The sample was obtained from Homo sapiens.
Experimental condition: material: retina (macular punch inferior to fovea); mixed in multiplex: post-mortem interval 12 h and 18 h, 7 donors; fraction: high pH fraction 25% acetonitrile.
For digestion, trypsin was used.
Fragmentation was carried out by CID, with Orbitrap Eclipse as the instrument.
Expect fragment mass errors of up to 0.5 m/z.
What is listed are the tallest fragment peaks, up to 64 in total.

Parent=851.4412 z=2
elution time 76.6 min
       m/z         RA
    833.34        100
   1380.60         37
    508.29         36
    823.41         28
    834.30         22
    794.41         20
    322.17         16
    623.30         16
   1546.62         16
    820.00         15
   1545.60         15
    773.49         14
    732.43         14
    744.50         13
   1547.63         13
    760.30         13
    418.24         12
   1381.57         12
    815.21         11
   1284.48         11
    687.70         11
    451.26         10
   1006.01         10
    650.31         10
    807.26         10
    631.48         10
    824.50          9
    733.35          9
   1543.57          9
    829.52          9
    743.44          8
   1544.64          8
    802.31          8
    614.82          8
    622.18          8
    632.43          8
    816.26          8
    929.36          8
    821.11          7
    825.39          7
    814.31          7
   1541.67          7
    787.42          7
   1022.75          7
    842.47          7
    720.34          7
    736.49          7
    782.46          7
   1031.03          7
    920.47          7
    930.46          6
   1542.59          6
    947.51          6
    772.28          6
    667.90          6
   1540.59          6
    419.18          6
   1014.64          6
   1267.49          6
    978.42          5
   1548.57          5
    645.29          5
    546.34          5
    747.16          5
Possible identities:
* [TMTpro]-IQNIFSEEDFR, probability 90%
Modifications: a TMTpro tag on the N-terminus
Elemental formula: C70[13C]7H117N17[15N]2O24
Calculated monoisotopic mass: 1700.8694 Da
Intensity explained: 18%
Backbone bonds with an ion: 5 of 10
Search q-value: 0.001
Stretches of unproven order: N3-I4, S6-D9, F10-R11
Fragment assignments:
322.17: y_2
418.24: b_1
546.34: b_2
773.49: b_4
842.47: precursor-H2O++
920.47: b_5
929.36: y_7
1267.49: y_10-NH3
1284.48: y_10
1380.60: b_9
1381.57: b_9 isotope